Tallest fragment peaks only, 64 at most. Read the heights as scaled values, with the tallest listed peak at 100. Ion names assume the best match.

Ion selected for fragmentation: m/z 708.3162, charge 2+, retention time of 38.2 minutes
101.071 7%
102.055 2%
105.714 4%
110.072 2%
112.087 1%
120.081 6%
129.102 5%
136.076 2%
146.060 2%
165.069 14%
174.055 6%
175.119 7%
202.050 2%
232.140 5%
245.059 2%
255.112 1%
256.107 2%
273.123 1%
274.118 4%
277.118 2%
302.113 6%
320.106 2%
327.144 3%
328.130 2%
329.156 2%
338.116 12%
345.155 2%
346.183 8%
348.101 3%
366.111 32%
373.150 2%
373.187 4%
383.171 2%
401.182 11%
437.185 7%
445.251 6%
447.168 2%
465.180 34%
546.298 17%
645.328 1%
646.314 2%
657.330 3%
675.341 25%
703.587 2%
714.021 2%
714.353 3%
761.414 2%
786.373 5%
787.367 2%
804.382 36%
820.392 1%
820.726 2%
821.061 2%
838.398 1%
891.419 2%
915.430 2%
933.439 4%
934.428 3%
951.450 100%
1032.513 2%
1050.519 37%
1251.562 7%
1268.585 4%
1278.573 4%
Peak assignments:
175.119  y1
232.140  y2
346.183  y3
445.251  y4
546.298  y5
675.341  y6
804.382  y7
951.450  y8
1050.519  y9
1268.585  y10
366.111  b2
465.180  b3
329.156  y3-NH3
657.330  y6-H2O
786.373  y7-H2O
933.439  y8-H2O
934.428  y8-NH3
1032.513  y9-H2O
1251.562  y10-NH3
302.113  b2-CH4SO
348.101  b2-H2O
401.182  b3-CH4SO
447.168  b3-H2O
338.116  a2
437.185  a3
277.118  internal FE
102.055  Imm-E
112.087  Imm-R-NH3
120.081  Imm-F
Best hit: M[+15.9949]W[+31.9898]VFEETVNGR
ID confidence: strong, 90%
PTMs: oxidation on M1 and dioxidation on W2
Monoisotopic mass: 1414.6187 Da
Precursor error: -0.6 ppm
Matched intensity: 79%
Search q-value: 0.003
Precursor neutral mass: 1414.618 Da
Stretches of unproven order: none

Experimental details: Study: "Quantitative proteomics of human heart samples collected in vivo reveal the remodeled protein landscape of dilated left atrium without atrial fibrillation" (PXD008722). Source species: Homo sapiens. Recorded for this sample: material: right atrium biopsy; clinical group: mitral valve regurgitation; fraction: 9. Cleavage enzyme: trypsin. Fragmentation by HCD; spectra measured on Q Exactive.